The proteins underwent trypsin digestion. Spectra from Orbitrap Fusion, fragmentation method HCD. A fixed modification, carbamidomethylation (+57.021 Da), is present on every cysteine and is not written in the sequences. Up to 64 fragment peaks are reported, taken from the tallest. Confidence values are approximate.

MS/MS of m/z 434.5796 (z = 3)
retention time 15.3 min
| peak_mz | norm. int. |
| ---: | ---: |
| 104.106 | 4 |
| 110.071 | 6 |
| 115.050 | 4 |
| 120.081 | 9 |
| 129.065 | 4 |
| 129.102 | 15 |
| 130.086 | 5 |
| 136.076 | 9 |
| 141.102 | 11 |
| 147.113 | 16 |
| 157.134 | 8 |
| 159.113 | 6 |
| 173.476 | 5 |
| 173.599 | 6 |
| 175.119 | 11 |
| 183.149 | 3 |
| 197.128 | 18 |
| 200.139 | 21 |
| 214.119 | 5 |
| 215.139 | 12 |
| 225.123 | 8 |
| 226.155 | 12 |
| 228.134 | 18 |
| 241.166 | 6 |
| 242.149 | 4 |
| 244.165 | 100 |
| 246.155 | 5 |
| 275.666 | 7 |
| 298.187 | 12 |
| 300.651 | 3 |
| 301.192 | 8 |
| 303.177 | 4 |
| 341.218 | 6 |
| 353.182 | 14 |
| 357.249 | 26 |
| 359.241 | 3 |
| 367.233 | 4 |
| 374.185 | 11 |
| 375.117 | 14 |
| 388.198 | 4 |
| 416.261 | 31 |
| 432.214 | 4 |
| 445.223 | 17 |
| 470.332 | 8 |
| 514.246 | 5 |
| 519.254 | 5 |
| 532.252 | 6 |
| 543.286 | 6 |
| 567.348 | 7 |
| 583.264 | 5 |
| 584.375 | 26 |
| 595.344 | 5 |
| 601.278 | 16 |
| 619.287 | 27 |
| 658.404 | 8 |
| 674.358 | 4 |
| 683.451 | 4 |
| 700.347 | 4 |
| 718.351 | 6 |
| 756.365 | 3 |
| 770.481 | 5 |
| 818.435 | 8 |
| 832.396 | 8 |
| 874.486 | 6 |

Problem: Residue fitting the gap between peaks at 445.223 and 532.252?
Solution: The observed gap, 87.029, agrees with the residue mass of serine (S), 87.032.

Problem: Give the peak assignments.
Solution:
129.102: y1-H2O
130.086: y1-NH3
147.113: y1
200.139: internal NI-CO
214.119: internal VN
226.155: y2-H2O
228.134: internal NI
244.165: y2
341.218: internal NIL
357.249: y3
374.185: b2
445.223: b3
470.332: y4
514.246: b4-H2O
532.252: b4
567.348: y5-NH3
584.375: y5
601.278: b5-H2O
619.287: b5
683.451: y6
700.347: b6-H2O
718.351: b6
770.481: y7
832.396: b7

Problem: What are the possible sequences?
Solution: K(+114.04)MASSVNILPK
Posterior probability: 0.99

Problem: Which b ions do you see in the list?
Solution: b2, b3, b4, b5, b6 and b7.